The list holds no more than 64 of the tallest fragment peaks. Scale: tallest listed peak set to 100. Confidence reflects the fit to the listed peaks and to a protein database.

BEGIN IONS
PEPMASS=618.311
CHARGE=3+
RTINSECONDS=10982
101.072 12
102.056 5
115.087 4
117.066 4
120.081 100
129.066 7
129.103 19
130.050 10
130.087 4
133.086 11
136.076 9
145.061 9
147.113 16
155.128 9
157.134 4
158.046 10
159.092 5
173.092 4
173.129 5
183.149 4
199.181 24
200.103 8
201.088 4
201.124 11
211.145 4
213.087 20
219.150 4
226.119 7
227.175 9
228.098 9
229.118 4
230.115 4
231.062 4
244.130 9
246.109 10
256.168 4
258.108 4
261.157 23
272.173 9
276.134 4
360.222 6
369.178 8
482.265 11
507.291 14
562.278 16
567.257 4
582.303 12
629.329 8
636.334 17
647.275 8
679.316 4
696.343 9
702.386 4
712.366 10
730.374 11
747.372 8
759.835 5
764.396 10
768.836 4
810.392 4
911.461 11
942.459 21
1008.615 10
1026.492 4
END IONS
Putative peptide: LPN[+0.9840]GVFTPDFQEFVNK
Confidence: 99%
Modified residues: deamidation on N3 | From protein: Dual specificity mitogen-activated protein kinase kinase 2 (MAP2K2, P36507) | Position in protein: 333-348 | Neutral mass: 1851.911 Da | Order taken from the database: L1-P2, N3-V5
Assigned peaks:
y1 147.113
y2 261.157
y3 360.222
y4 507.291
y5 636.334
y6 764.396
y7 911.461
y8 1026.492
y9++ 562.278
b2 211.145
b5 482.265
b6 629.329
b7 730.374
b9 942.459
y1-H2O 129.103
y1-NH3 130.087
y2-NH3 244.130
y6-NH3 747.372
b7-H2O 712.366
b8-NH3 810.392
a2 183.149
a7 702.386
int. PN[+0.9840] 213.087
int. QE-CO 230.115
int. QE 258.108
int. FQ 276.134
int. PN[+0.9840]GV 369.178
imm. Q 101.072
imm. E 102.056
imm. F 120.081

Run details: Sample from Homo sapiens. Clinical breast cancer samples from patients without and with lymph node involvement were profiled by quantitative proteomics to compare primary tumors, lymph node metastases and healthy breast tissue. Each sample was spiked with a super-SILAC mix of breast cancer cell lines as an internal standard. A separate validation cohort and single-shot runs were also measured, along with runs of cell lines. Peptides were generated by digestion with trypsin. The data were collected using HCD fragmentation.